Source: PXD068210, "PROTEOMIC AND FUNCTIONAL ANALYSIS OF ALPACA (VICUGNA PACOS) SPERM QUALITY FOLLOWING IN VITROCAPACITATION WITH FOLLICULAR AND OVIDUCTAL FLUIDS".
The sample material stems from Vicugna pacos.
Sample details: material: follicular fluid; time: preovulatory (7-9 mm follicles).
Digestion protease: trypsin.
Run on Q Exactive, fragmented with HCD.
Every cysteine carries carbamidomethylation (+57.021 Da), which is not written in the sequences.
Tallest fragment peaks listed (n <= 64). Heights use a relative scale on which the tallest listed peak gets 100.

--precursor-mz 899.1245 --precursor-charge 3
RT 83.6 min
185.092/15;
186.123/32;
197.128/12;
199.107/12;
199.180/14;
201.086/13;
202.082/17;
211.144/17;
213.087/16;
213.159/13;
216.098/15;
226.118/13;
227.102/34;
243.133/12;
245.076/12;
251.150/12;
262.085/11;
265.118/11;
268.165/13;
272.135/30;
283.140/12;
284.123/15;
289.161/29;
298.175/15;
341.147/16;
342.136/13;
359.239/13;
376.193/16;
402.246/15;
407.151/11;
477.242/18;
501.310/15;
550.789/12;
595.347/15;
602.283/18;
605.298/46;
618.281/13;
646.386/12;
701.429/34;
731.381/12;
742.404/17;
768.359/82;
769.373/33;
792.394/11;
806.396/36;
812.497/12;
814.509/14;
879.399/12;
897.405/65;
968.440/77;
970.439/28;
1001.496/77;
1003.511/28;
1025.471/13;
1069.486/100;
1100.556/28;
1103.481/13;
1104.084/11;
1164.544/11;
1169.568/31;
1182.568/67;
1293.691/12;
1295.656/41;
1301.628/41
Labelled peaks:
185.092,internal PS
201.086,internal AE
202.082,internal SN
211.144,b2
213.159,internal VL
272.135,y2-NH3
289.161,y2
298.175,b3
376.193,y3
477.242,y4
595.347,b6
605.298,y5
742.404,b7
768.359,y6
879.399,y7-H2O
897.405,y7
968.440,y8
1001.496,b10
1069.486,y9
1100.556,b11
1169.568,b12-H2O
1182.568,y10
1295.656,y11
1301.628,b13
Top candidate: LPSPSLFGSDVSNVLLTAEYQTSNR
Probability: 0.99
PTMs: none
Molecular formula: C118H187N31O41
Calculated mass: 2694.3501 Da
Explained intensity: 58%
Backbone bonds with an ion: 17 of 24
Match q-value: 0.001
Neutral mass: 2694.352 Da